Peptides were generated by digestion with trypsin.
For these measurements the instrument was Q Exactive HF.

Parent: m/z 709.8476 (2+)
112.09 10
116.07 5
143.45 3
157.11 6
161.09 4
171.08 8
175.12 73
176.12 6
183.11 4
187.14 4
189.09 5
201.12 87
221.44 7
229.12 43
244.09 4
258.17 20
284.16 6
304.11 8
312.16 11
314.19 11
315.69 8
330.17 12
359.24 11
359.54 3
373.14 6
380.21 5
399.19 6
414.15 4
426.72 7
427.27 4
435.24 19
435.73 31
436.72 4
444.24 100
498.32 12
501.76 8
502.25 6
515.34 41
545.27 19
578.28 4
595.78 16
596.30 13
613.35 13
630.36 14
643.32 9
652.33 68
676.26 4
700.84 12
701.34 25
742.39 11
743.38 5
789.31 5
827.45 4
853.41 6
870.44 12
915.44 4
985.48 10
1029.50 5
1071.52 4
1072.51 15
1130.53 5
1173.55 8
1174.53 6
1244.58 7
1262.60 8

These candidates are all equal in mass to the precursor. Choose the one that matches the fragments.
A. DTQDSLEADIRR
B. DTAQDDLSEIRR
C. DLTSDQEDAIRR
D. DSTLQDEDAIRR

C fits best.

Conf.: 0.99
Identified fragments: 175.12 (y1+) | 515.34 (y4+) | 630.36 (y5+) | 380.21 (y6++) | 444.24 (y7++) | 501.76 (y8++) | 545.27 (y9++) | 595.78 (y10++) | 652.33 (y11++) | 229.12 (b2+) | 330.17 (b3+) | 789.31 (b7+) | 1244.58 (b11+) | 157.11 (y1-H2O+) | 314.19 (y2-NH3+) | 427.27 (y3-NH3+) | 498.32 (y4-NH3+) | 613.35 (y5-NH3+) | 742.39 (y6-NH3+) | 870.44 (y7-NH3+) | 435.24 (y7-H2O++) | 435.73 (y7-NH3++) | 985.48 (y8-NH3+) | 1071.52 (y9-H2O+) | 1072.51 (y9-NH3+) | 1173.55 (y10-NH3+) | 643.32 (y11-H2O++) | 312.16 (b3-H2O+) | 399.19 (b4-H2O+) | 201.12 (a2+) | 700.84 (precursor-H2O++) | 701.34 (precursor-NH3++) | 161.09 (TS-CO internal) | 171.08 (TS-H2O internal) | 189.09 (TS internal) | 244.09 (DQ internal) | 304.11 (TSD internal) | 112.09 (immonium R-NH3)